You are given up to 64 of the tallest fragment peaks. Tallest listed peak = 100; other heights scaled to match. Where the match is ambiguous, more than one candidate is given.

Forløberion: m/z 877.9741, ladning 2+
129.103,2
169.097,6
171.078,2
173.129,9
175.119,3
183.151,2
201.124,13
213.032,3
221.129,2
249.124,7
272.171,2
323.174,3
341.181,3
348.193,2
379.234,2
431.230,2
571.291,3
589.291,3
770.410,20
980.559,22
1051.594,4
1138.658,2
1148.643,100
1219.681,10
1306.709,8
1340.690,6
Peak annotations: internal AP at 169.10, a2 at 173.13, y1 at 175.12, b2 at 201.12, internal FT-28 at 221.13, internal FT at 249.12, y2 at 272.17, b3 at 348.19, internal PAPI at 379.23, b4-18 at 431.23, b6-18 at 589.29, y7 at 770.41, y9 at 980.56, y10 at 1051.59, y11 at 1148.64, y12 at 1219.68, y13 at 1306.71
ID: SLFTSAPAPIPQATTPR
Conf.: 99%
Alternative assignments: none
Calculated mass: 1753.9363 Da
Bonds covered: 10 of 16
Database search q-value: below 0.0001

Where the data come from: The sample derives from Microbacterium sp. Digestion: trypsin. The experiment used Q Exactive HF as its mass spectrometer.